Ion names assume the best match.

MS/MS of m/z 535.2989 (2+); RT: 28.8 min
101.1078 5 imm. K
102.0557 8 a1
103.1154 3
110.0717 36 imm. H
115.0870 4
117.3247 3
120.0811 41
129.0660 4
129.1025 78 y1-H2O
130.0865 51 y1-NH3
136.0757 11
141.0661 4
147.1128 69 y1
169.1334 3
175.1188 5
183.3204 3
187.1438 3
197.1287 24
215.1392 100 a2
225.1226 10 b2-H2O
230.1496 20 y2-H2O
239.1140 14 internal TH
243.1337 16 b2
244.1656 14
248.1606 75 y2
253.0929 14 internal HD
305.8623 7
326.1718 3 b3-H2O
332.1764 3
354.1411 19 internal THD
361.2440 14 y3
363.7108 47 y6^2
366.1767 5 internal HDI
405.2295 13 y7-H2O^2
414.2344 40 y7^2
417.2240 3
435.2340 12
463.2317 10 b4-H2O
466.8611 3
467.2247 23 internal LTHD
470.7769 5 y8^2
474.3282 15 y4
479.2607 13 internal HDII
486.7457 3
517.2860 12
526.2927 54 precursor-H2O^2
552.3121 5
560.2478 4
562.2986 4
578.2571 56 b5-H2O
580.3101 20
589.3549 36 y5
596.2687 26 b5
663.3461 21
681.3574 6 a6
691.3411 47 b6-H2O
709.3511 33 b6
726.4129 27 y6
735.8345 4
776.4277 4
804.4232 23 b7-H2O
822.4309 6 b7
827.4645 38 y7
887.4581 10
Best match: ELTHDIITK
Assignment confidence: 99%
PTMs: none
Elemental formula: C47H80N12O16
Theoretical neutral mass: 1068.5815 Da
Intensity explained: 82%
Bond coverage: 8 of 8
Observed mass: 1068.583 Da

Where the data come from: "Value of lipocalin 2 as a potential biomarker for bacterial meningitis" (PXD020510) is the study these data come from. This one is from Homo sapiens. Conditions of this sample: material: cerebrospinal fluid. Cleavage enzyme: trypsin. MS used: Q Exactive HF.